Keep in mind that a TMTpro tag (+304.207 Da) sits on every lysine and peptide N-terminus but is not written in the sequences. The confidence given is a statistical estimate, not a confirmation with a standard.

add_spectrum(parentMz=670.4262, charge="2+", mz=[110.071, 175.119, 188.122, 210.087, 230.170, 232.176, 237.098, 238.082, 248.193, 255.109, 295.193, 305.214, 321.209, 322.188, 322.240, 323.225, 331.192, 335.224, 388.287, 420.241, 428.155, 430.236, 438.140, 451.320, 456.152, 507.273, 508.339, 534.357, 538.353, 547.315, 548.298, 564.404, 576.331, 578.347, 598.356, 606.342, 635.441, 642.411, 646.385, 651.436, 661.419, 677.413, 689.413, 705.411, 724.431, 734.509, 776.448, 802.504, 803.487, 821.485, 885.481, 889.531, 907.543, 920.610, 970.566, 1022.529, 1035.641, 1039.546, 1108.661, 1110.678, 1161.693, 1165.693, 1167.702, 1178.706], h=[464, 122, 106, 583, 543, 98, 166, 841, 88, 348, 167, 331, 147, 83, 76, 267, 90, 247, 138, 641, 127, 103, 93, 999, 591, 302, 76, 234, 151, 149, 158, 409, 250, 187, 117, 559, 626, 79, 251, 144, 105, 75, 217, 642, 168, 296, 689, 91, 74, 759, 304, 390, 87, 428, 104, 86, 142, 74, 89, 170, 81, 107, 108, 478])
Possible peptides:
* DSVVALK	98%
Calculated mass: 1338.8368 Da
Intensity explained: 39%
Bonds covered: 6 of 6
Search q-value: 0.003
From protein: Collagen alpha-3(VI) chain (Col6a3, E9PWQ3)
Location: 363-369
Observed mass: 1338.838 Da
Stretches of unproven order: none
Matched peaks: 451.320 is y1, 564.404 is y2, 635.441 is y3, 734.509 is y4, 920.610 is y6, 420.241 is b1, 507.273 is b2, 606.342 is b3, 705.411 is b4, 776.448 is b5, 889.531 is b6, 578.347 is a3, 677.413 is a4, 661.419 is parent-H2O^2, 305.214 is whole tag

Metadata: Species: Mus musculus. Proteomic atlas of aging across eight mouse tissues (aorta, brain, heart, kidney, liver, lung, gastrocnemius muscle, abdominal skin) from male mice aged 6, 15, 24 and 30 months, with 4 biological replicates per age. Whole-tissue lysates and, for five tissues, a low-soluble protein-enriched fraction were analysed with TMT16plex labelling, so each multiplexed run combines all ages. Sample details: strain: C57BL/6J; genotype: wild type; mixed in run: ages 6, 15, 24 and 30 months. Peptides were generated by digestion with trypsin. The peptides were measured on Orbitrap Fusion Lumos.